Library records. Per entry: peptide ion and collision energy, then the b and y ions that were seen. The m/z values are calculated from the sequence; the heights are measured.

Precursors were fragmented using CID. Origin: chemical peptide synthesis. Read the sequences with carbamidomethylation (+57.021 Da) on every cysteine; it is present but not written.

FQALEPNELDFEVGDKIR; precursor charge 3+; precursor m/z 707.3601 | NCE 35
(208.6526,0.001) y3 2+; (266.1661,0.001) y4 2+; (276.1343,0.096) b2
(288.2030,0.002) y2; (294.6768,0.001) y5 2+; (344.2110,0.002) y6 2+
(347.1714,0.060) b3; (416.2980,0.013) y3; (460.2554,0.020) b4
(482.2665,0.008) y8 2+; (531.3250,0.001) y4; (539.7800,0.001) y9 2+
(588.3464,0.005) y5; (589.2980,0.034) b5; (596.3220,0.004) y10 2+
(660.8433,0.002) y11 2+; (686.3508,0.004) b6; (687.4148,0.004) y6
(717.8648,0.003) y12 2+; (766.3912,0.151) y13 2+; (800.3937,0.001) b7
(816.4574,0.002) y7; (830.9125,0.188) y14 2+; (887.4545,0.261) y15 2+
(922.9731,1.000) y16 2+; (929.4363,0.002) b8; (963.5258,0.010) y8
(973.4807,0.001) b17 2+; (987.0024,0.002) y17 2+; (1042.5204,0.002) b9
(1078.5527,0.003) y9; (1157.5474,0.001) b10; (1191.6368,0.002) y10
(1304.6157,0.001) b11; (1320.6794,0.001) y11; (1433.6583,0.001) b12
(1434.7223,0.001) y12; (1531.7751,0.001) y13; (1532.7268,0.001) b13
(1660.8177,0.001) y14; (1704.7751,0.001) b15

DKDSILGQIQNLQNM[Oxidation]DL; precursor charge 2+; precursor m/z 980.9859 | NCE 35
(359.1561,0.083) b3; (394.1642,0.130) y3; (429.2218,0.037) b8 2+
(446.1881,0.049) b4; (508.2072,0.507) y4; (559.2722,0.355) b5
(606.8146,0.021) b11 2+; (636.2657,0.515) y5; (663.3566,0.043) b12 2+
(672.3563,0.695) b6; (727.3859,0.099) b13 2+; (729.3777,0.249) b7
(749.3498,0.414) y6; (784.4073,0.103) b14 2+; (857.4363,0.949) b8
(857.9250,0.949) b15 2+; (863.3928,0.748) y7; (915.4385,1.000) b16 2+
(923.4724,0.316) y16 2+; (970.5204,0.748) b9; (991.4513,0.280) y8

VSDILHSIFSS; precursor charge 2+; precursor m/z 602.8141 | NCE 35
(187.1077,0.021) b2; (193.0819,0.188) y2; (302.1347,0.059) b3
(333.1845,0.001) b6 2+; (339.1663,0.006) y6 2+; (340.1503,0.258) y3
(395.7083,0.001) y7 2+; (415.2187,0.052) b4; (433.2425,0.022) b8 2+
(452.2504,0.003) y8 2+; (506.7767,0.123) b9 2+; (528.3028,0.087) b5
(540.2664,0.072) y5; (550.2928,0.645) b10 2+; (553.2798,0.026) y10 2+
(665.3617,0.145) b6; (677.3253,0.116) y6; (752.3937,0.046) b7
(790.4094,0.145) y7; (865.4778,0.805) b8; (903.4935,0.040) y8
(1012.5462,1.000) b9; (1018.5204,0.116) y9; (1099.5782,0.064) b10
(1105.5524,0.036) y10

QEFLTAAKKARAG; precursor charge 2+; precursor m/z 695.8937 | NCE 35
(258.1085,0.118) b2; (303.1775,0.080) y3; (351.2245,0.015) y7 2+
(374.2146,0.350) y4; (386.7430,0.052) y8 2+; (405.1768,0.279) b3
(437.2669,0.096) y9 2+; (445.2425,0.049) b8 2+; (493.8089,0.153) y10 2+
(502.3096,0.887) y5; (509.2900,0.045) b9 2+; (518.2609,0.106) b4
(567.3431,1.000) y11 2+; (619.3086,0.066) b5; (622.8591,0.314) b11 2+
(630.4045,0.651) y6; (658.3777,0.458) b12 2+; (690.3457,0.031) b6
(701.4417,0.372) y7; (761.3828,0.067) b7; (772.4788,0.647) y8
(873.5265,0.793) y9; (889.4778,0.095) b8; (986.6105,0.319) y10
(1017.5728,0.123) b9; (1088.6099,0.057) b10; (1133.6790,0.279) y11
(1262.7216,0.032) y12

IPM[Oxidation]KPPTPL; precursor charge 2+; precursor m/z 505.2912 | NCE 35
(211.1441,0.011) b2; (229.1547,0.049) y2; (292.1673,0.001) b5 2+
(330.2024,0.001) y3; (340.6936,0.001) b6 2+; (358.1795,0.005) b3
(391.2175,0.006) b7 2+; (400.2227,0.020) y7 2+; (439.7439,0.036) b8 2+
(448.7491,1.000) y8 2+; (486.2745,0.007) b4; (524.3079,0.015) y5
(583.3272,0.001) b5; (652.4028,0.027) y6; (680.3800,0.001) b6
(781.4277,0.028) b7; (799.4382,0.050) y7; (878.4804,0.001) b8
(896.4910,0.009) y8

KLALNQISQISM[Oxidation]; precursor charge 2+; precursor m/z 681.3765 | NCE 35
(242.1863,0.013) b2; (253.0853,0.405) y2; (313.2234,0.031) b3
(366.1693,0.137) y3; (391.2502,0.003) b7 2+; (426.3075,0.110) b4
(494.2279,0.080) y4; (498.7955,0.025) b9 2+; (540.3504,0.046) b5
(555.3375,0.052) b10 2+; (581.2599,0.430) y5; (598.8535,0.078) b11 2+
(668.4090,0.117) b6; (694.3440,0.070) y6; (781.4930,0.573) b7
(822.4026,0.073) y7; (868.5251,0.151) b8; (936.4455,0.161) y8
(996.5837,0.302) b9; (1049.5295,0.094) y9; (1109.6677,1.000) b10
(1120.5667,0.074) y10; (1196.6997,0.303) b11; (1233.6508,0.003) y11

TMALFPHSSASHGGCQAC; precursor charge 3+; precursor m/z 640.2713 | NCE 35
(179.0485,0.005) y1; (233.0954,0.224) b2; (250.0856,0.074) y2
(304.1326,0.136) b3; (378.1442,0.011) y3; (395.1420,0.012) y7 2+
(417.2166,0.083) b4; (438.6580,0.009) y8 2+; (443.2180,0.013) b8 2+
(474.1765,0.009) y9 2+; (486.7340,0.024) b9 2+; (517.6926,0.012) y10 2+
(522.2526,0.020) b10 2+; (538.1748,0.041) y4; (561.2086,0.025) y11 2+
(564.2850,0.078) b5; (565.7686,0.058) b11 2+; (629.7380,0.076) y12 2+
(634.2980,0.019) b12 2+; (652.2178,0.020) y6; (661.3378,0.004) b6
(662.8088,0.031) b13 2+; (678.2644,0.307) y13 2+; (691.3195,0.037) b14 2+
(751.7986,0.636) y14 2+; (798.3967,0.014) b7; (808.3406,0.641) y15 2+
(835.3641,1.000) b16 2+; (876.3087,0.027) y8; (885.4287,0.008) b8
(909.3795,0.048) y17 2+; (947.3458,0.007) y9; (972.4608,0.008) b9
(1034.3778,0.013) y10; (1121.4099,0.006) y11; (1130.5299,0.002) b11
(1267.5889,0.002) b12; (1324.6102,0.002) b13; (1355.5215,0.001) y13

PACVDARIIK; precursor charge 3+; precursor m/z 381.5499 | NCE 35
(147.1128,0.024) y1; (169.0972,0.015) b2; (187.1441,0.001) y3 2+
(260.1969,0.007) y2; (265.1947,0.001) y4 2+; (300.7132,1.000) y5 2+
(329.1278,0.020) b3; (358.2267,0.006) y6 2+; (373.2809,0.004) y3
(385.6843,0.009) b7 2+; (407.7609,0.010) y7 2+; (428.1962,0.016) b4
(442.2263,0.050) b8 2+; (487.7762,0.068) y8 2+; (498.7684,0.028) b9 2+
(523.2948,0.065) y9 2+; (529.3820,0.002) y4; (543.2231,0.291) b5
(600.4191,0.004) y5; (614.2603,0.001) b6; (715.4461,0.006) y6
(770.3614,0.001) b7; (814.5145,0.002) y7; (883.4454,0.007) b8

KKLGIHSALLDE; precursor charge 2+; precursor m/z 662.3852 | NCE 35
(257.1972,0.013) b2; (263.0874,0.040) y2; (339.2265,0.002) b6 2+
(370.2813,0.016) b3; (376.1714,0.021) y3; (418.2610,0.007) b8 2+
(427.3027,0.006) b4; (449.2375,0.002) y8 2+; (474.8031,0.062) b9 2+
(489.2555,0.014) y4; (531.3452,0.297) b10 2+; (534.2902,0.006) y10 2+
(540.3868,0.089) b5; (560.2926,0.009) y5; (588.8586,1.000) b11 2+
(598.3377,0.074) y11 2+; (647.3246,0.026) y6; (677.4457,0.072) b6
(764.4777,0.024) b7; (784.3835,0.078) y7; (835.5148,0.048) b8
(897.4677,0.008) y8; (948.5989,0.105) b9; (954.4891,0.030) y9
(1061.6830,0.060) b10; (1067.5731,0.058) y10; (1176.7100,0.011) b11
(1195.6681,0.038) y11